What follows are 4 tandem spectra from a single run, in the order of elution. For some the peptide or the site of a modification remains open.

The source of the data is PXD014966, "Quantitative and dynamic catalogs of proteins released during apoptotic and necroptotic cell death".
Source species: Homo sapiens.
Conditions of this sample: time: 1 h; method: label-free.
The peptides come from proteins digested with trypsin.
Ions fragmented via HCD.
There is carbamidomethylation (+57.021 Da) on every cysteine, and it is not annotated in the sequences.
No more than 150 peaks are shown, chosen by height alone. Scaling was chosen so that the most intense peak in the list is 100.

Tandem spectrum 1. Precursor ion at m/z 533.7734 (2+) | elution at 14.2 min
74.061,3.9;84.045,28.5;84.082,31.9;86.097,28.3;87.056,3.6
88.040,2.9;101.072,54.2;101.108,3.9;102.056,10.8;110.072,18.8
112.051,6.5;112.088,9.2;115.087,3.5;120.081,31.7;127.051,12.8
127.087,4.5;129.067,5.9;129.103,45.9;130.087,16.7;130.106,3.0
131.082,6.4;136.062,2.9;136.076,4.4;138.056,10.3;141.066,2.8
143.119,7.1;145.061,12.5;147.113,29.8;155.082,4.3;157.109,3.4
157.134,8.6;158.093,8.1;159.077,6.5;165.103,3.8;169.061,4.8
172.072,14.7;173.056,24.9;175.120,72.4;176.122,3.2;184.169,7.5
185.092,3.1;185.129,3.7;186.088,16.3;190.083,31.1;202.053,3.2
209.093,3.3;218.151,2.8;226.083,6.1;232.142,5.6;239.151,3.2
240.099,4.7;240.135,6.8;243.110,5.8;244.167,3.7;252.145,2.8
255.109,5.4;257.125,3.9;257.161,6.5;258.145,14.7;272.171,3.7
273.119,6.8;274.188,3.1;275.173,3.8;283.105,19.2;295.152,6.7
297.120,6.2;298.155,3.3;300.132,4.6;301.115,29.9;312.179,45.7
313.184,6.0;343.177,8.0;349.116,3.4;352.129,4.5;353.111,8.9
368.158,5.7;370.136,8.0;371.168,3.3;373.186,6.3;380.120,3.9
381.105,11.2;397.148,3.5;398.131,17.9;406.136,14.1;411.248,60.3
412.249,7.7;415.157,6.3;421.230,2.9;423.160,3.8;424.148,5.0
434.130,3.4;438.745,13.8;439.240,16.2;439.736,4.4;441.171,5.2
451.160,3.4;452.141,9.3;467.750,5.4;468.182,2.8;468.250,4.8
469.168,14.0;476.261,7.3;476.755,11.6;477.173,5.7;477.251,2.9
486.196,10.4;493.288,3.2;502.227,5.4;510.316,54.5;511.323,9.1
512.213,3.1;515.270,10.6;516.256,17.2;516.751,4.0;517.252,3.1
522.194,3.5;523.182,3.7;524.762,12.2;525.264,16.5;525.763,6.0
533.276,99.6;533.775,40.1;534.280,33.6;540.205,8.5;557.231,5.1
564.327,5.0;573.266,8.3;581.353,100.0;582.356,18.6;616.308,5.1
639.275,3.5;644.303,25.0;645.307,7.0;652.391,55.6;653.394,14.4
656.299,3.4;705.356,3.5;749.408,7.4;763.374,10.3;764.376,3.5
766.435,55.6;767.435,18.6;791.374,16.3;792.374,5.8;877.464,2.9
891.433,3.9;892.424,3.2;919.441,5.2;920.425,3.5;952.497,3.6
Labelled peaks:
175.120 → y1
312.179 → y2
411.248 → y3
510.316 → y4
581.353 → y5
652.391 → y6
766.435 → y7
476.261 → y9²⁺
173.056 → b2
301.115 → b3
415.157 → b4
486.196 → b5
557.231 → b6
656.299 → b7
892.424 → b9
157.109 → y1-H2O
158.093 → y1-NH3
295.152 → y2-NH3
493.288 → y4-NH3
564.327 → y5-NH3
749.408 → y7-NH3
877.464 → y8-NH3
439.240 → y8-NH3²⁺
467.750 → y9-NH3²⁺
283.105 → b3-H2O
397.148 → b4-H2O
398.131 → b4-NH3
468.182 → b5-H2O
469.168 → b5-NH3
540.205 → b6-NH3
639.275 → b7-NH3
88.040 → a1
145.061 → a2
273.119 → a3
525.264 → precursor-NH3²⁺
533.775 → precursor²⁺
186.088 → int GQ
243.110 → int QN
257.125 → int NAA
300.132 → int GQN
371.168 → int GQNA
84.045 → Imm-Q-NH3
87.056 → Imm-N
101.072 → Imm-Q
110.072 → Imm-H
112.088 → Imm-R-NH3
176.122 → y1 isotope
313.184 → y2 isotope
412.249 → y3 isotope
468.250 → y9-NH3²⁺ isotope
511.323 → y4 isotope
525.763 → precursor-NH3²⁺ isotope
534.280 → precursor²⁺ isotope
582.356 → y5 isotope
653.394 → y6 isotope
767.435 → y7 isotope
Putative peptide: N(deam)GQNAAVVHR, probability 0.98
Calculated monoisotopic mass: 1065.5316 Da | Matched intensity: 54% | Neutral mass: 1065.532 Da

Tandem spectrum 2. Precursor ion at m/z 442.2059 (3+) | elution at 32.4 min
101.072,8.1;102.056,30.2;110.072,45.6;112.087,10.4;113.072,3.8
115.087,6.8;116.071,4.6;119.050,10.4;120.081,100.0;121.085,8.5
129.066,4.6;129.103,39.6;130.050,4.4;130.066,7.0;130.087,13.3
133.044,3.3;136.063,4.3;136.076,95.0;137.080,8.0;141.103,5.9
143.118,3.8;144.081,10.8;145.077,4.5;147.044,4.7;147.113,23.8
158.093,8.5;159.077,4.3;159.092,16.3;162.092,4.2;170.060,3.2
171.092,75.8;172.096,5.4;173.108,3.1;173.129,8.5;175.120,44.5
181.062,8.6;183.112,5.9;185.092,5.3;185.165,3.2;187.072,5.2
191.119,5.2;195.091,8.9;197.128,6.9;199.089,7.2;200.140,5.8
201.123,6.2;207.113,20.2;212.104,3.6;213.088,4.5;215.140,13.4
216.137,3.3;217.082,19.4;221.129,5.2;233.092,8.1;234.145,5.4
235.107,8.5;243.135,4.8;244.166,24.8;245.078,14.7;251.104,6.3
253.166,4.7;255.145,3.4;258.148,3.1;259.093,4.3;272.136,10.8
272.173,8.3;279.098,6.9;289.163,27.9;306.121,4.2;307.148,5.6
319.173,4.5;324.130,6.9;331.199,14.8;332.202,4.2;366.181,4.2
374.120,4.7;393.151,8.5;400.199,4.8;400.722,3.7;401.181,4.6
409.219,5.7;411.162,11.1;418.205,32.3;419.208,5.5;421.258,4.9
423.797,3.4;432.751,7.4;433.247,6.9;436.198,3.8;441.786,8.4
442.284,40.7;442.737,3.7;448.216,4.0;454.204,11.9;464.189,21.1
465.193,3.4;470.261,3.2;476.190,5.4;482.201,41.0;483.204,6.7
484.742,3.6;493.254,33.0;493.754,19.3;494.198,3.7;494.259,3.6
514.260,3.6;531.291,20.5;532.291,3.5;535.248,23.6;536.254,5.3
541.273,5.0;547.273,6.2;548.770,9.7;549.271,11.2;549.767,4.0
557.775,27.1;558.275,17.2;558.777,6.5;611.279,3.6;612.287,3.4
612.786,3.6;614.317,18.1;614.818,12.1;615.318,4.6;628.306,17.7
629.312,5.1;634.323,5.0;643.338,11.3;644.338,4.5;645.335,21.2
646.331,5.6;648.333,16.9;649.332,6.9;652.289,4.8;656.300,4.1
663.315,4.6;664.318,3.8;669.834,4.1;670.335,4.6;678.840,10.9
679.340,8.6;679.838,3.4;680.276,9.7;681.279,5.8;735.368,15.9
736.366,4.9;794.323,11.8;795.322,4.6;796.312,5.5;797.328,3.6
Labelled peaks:
175.120 → y1
289.163 → y2
418.205 → y3
531.291 → y4
645.335 → y5
195.091 → b2
324.130 → b3
411.162 → b4
494.198 → b5
680.276 → b6
794.323 → b7
454.204 → b8²⁺
158.093 → y1-NH3
272.136 → y2-NH3
400.199 → y3-H2O
401.181 → y3-NH3
514.260 → y4-NH3
628.306 → y5-NH3
306.121 → b3-H2O
393.151 → b4-H2O
476.190 → b5-H2O
652.289 → a6
436.198 → precursor-H2O³⁺
102.056 → Imm-E
110.072 → Imm-H
112.087 → Imm-R-NH3
159.092 → Imm-W
419.208 → y3 isotope
532.291 → y4 isotope
629.312 → y5-NH3 isotope
681.279 → b6 isotope
795.322 → b7 isotope
Putative peptide: HGEST(-h2o)WNLENR, probability 0.80; else HGES(-h2o)TWNLENR, probability 0.10
Neutral mass: 1323.596 Da

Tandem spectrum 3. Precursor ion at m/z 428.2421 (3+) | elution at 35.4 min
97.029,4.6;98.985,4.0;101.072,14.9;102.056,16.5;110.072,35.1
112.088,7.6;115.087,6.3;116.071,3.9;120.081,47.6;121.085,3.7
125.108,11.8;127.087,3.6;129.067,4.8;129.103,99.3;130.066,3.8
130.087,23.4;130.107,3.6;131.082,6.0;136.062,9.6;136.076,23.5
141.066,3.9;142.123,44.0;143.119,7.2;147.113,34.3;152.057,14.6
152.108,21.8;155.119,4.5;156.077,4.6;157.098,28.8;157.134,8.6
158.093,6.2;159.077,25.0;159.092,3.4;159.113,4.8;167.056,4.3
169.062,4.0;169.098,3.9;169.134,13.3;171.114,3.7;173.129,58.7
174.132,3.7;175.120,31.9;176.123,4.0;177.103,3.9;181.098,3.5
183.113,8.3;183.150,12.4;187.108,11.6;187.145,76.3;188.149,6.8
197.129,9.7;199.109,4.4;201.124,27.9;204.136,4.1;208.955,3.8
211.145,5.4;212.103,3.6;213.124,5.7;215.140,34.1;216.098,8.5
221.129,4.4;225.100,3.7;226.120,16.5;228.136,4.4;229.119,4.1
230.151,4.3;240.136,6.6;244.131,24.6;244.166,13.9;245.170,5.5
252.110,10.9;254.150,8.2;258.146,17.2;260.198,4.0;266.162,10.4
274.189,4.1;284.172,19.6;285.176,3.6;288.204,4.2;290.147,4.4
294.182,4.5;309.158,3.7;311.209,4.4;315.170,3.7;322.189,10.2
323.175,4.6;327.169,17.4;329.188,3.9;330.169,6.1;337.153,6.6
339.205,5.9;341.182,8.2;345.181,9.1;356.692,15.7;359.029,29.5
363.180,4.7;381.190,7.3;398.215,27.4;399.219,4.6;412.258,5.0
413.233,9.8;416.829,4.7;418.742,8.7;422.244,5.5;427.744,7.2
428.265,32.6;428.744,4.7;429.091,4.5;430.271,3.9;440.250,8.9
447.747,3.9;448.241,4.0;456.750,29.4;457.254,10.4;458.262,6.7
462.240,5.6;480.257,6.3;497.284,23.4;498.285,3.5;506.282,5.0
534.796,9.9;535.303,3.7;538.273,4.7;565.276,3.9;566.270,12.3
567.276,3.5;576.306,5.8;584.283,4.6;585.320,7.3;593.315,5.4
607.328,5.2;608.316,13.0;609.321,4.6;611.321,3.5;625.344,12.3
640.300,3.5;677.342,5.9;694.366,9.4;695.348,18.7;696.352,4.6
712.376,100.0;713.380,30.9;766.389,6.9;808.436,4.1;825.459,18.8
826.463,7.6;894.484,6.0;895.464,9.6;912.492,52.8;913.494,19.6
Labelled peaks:
147.113 → y1
284.172 → y2
398.215 → y3
497.284 → y4
625.344 → y5
712.376 → y6
356.692 → y6²⁺
825.459 → y7
413.233 → y7²⁺
912.492 → y8
456.750 → y8²⁺
506.282 → y9²⁺
534.796 → y10²⁺
585.320 → y11²⁺
215.140 → b2
129.103 → y1-H2O
130.087 → y1-NH3
266.162 → y2-H2O
381.190 → y3-NH3
480.257 → y4-NH3
608.316 → y5-NH3
694.366 → y6-H2O
695.348 → y6-NH3
808.436 → y7-NH3
894.484 → y8-H2O
895.464 → y8-NH3
447.747 → y8-H2O²⁺
448.241 → y8-NH3²⁺
197.129 → b2-H2O
254.150 → b3-H2O
440.250 → b5-H2O
187.145 → a2
244.166 → a3
422.244 → precursor-H2O³⁺
131.082 → int TG-CO
141.066 → int TG-H2O
157.098 → int GV
159.077 → int TG
159.113 → int VS-CO
169.098 → int VS-H2O
173.129 → int SI-CO
183.113 → int SI-H2O
187.108 → int VS
201.124 → int SI
216.098 → int SQ
226.120 → int GVS-H2O
228.136 → int QV
240.136 → int TGV-H2O
244.131 → int GVS
252.110 → int NH
258.146 → int TGV
101.072 → Imm-Q
110.072 → Imm-H
130.107 → y1-H2O isotope
174.132 → int SI-CO isotope
188.149 → a2 isotope
245.170 → a3 isotope
285.176 → y2 isotope
399.219 → y3 isotope
457.254 → y8²⁺ isotope
498.285 → y4 isotope
609.321 → y5-NH3 isotope
696.352 → y6-NH3 isotope
713.380 → y6 isotope
826.463 → y7 isotope
913.494 → y8 isotope
Putative peptide: LTGVSISQVNHK, probability 0.99
Calculated monoisotopic mass: 1281.7041 Da | Matched intensity: 63% | Neutral mass: 1281.704 Da

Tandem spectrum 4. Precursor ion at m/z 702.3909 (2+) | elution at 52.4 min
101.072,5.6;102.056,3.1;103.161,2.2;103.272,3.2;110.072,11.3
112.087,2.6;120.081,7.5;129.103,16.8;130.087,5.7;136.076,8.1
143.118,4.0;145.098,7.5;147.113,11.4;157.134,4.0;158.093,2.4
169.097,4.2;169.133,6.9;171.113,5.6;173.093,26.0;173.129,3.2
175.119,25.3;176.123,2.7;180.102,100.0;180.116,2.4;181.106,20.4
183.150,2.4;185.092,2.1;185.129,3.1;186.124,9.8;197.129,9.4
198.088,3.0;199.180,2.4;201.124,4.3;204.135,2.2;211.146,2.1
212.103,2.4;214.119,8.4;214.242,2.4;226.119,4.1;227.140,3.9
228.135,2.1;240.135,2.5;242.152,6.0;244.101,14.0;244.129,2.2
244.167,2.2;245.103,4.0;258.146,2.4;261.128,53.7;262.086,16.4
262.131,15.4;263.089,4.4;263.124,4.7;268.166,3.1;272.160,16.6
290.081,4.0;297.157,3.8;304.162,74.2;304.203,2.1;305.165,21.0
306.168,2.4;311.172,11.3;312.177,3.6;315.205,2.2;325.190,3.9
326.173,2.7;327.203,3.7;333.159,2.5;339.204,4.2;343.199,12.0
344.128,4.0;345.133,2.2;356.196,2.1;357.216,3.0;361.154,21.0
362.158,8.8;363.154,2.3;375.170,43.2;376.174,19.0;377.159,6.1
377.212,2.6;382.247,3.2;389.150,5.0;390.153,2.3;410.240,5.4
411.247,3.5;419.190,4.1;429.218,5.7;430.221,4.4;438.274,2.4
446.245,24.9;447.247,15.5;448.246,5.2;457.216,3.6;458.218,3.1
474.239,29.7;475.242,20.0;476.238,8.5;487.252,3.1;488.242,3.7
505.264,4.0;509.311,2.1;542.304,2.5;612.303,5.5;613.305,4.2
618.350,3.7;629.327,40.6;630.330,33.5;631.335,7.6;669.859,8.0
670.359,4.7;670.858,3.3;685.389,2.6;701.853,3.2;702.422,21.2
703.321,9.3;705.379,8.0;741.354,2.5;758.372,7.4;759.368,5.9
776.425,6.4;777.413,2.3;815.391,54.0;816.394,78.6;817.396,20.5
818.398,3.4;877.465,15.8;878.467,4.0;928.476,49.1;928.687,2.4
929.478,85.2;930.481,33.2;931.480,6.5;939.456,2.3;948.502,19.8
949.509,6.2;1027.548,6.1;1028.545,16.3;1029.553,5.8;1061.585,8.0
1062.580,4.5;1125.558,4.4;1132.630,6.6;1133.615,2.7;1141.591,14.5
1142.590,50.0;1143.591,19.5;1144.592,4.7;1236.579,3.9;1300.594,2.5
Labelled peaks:
147.113 → y1
505.264 → y4
618.350 → y5
705.379 → y6
776.425 → y7
877.465 → y8
948.502 → y9
1061.585 → y10
1132.630 → y11
173.093 → b2
272.160 → b3
343.199 → b4
129.103 → y1-H2O
130.087 → y1-NH3
258.146 → y2-H2O
487.252 → y4-H2O
488.242 → y4-NH3
325.190 → b4-H2O
438.274 → b5-H2O
509.311 → b6-H2O
145.098 → a2
244.167 → a3
315.205 → a4
101.072 → Imm-Q
102.056 → Imm-E
878.467 → y8 isotope
949.509 → y9 isotope
1062.580 → y10 isotope
Putative peptide: TAVALATASLQTEK, probability 0.90
Calculated monoisotopic mass: 1402.7668 Da | Matched intensity: 13% | Neutral mass: 1402.767 Da | Peptide ends: one end was not made by the enzyme